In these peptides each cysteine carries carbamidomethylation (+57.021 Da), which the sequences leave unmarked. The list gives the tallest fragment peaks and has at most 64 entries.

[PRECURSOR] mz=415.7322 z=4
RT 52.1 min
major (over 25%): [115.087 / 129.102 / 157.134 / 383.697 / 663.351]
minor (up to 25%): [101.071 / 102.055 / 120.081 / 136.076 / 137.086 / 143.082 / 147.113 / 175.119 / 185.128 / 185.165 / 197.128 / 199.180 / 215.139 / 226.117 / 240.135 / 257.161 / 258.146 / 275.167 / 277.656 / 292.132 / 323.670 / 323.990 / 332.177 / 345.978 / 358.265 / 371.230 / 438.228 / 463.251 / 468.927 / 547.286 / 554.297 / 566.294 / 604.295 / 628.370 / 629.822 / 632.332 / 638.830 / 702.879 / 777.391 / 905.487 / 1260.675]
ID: AAIKELEKNPQYQK
Probability correct: 99%
Mods: none
Monoisotopic mass: 1658.8992 Da
Backbone bonds with an ion: 8 of 13
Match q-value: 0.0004
Protein: Mitochondrial metal transporter 1 (MMT1, Q03218)
Residues: 67-80
Taxon: Saccharomyces cerevisiae
Neutral mass: 1658.900 Da
Matched peaks: 147.113 = y1, 566.294 = y4, 663.351 = y5, 332.177 = y5^2, 777.391 = y6, 905.487 = y7, 638.830 = y10^2, 702.879 = y11^2, 468.927 = y11^3, 143.082 = b2, 129.102 = y1-H2O, 257.161 = y2-H2O, 258.146 = y2-NH3, 629.822 = y10-H2O^2, 115.087 = a2, 371.230 = internal-IKE, 101.071 = Imm-Q, 102.055 = Imm-E, 136.076 = Imm-Y

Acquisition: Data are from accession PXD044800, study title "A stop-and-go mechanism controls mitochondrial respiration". The sample analysed here came from Saccharomyces cerevisiae. Protein digestion was performed with trypsin. Instrument: Orbitrap Exploris 480.